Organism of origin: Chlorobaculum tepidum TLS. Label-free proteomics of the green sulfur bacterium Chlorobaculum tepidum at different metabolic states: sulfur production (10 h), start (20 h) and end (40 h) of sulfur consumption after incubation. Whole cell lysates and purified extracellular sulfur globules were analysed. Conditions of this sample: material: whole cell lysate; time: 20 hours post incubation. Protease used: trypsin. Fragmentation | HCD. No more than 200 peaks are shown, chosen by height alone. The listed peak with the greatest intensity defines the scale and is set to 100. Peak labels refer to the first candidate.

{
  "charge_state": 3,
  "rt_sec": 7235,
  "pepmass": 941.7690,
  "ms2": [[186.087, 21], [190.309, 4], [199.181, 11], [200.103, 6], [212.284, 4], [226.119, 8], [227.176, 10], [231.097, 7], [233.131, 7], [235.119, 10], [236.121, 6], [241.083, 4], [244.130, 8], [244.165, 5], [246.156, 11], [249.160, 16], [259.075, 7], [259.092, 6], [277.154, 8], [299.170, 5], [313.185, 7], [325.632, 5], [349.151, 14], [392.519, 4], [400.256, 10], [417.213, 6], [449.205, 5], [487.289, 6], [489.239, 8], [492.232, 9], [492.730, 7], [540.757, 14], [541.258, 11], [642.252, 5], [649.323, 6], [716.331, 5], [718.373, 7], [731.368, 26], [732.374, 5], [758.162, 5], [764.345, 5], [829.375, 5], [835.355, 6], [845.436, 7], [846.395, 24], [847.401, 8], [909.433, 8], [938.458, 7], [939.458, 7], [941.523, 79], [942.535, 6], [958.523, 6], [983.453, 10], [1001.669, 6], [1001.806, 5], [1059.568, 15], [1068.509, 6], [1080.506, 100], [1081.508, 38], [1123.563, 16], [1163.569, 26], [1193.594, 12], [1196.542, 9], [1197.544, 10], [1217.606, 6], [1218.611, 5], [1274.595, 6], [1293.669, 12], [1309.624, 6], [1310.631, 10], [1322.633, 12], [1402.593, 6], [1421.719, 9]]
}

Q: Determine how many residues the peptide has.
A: A total of 24 residues.

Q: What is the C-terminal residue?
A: R = arginine.

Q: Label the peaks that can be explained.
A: 246.156 -> y2 +AR | 489.239 -> y4 +NE | 731.368 -> y6 +LE | 846.395 -> y7 +D | 983.453 -> y8 +H | 492.232 -> y8 2+ | 1080.506 -> y9 +P | 540.757 -> y9 2+ | 1193.594 -> y10 +I | 1322.633 -> y11 +E | 277.154 -> b2 +IY | 649.323 -> b5 +DKE | 764.345 -> b6 +D | 1402.593 -> b12 | 829.375 -> y7-NH3 | 249.160 -> a2 | 231.097 -> internal TE | 235.119 -> internal PH | 244.130 -> internal DK | 492.730 -> y8 2+ iso1 | 541.258 -> y9 2+ iso1 | 732.374 -> y6 iso1 | 847.401 -> y7 iso1 | 1081.508 -> y9 iso1

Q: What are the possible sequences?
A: {"IYDKEDGSTYTEVEIPHDLENEAR": "99%"}

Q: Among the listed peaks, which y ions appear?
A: y2, y4, y6, y7, y8, y9, y10 and y11.

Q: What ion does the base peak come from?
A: Ion: y9. m/z: 1080.506. Corresponds to the last 9 residues (PHDLENEAR), charge 1+.

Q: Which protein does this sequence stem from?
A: Elongation factor G (fusA-1, Q8KAG9), residues 194 to 217.